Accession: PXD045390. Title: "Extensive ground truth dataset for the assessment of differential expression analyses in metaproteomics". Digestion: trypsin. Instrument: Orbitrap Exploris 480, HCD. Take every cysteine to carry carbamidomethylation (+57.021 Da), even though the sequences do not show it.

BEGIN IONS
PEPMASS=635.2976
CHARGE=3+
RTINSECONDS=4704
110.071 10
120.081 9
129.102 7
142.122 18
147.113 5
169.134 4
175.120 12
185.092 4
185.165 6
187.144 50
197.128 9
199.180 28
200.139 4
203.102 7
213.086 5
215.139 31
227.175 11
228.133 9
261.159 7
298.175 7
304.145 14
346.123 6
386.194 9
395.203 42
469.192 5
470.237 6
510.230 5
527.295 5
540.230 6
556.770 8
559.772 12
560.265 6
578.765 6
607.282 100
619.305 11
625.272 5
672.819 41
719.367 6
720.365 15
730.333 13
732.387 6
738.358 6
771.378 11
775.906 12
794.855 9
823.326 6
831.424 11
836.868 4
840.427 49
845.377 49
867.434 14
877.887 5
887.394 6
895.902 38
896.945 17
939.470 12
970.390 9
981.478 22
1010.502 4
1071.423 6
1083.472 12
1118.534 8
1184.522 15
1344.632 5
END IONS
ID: ITTEDPEHNFIPDYGR (99%)
PTMs: none | Elemental formula: C84H122N22O29 | Observed mass: 1902.871 Da
Ion assignments:
* 175.120 = y1
* 395.203 = y3
* 510.230 = y4
* 607.282 = y5
* 304.145 = y5++
* 720.365 = y6
* 867.434 = y7
* 981.478 = y8
* 1118.534 = y9
* 559.772 = y9++
* 1344.632 = y11
* 672.819 = y11++
* 730.333 = y12++
* 794.855 = y13++
* 845.377 = y14++
* 895.902 = y15++
* 215.139 = b2
* 1184.522 = b10
* 887.394 = y15-NH3++
* 197.128 = b2-H2O
* 298.175 = b3-H2O
* 187.144 = a2
* 185.092 = DP-CO internal
* 203.102 = TT internal
* 213.086 = DP internal
* 261.159 = FI internal
* 346.123 = TED internal
* 625.272 = PEHNF internal
* 738.358 = PEHNFI internal
* 110.071 = immonium H
* 120.081 = immonium F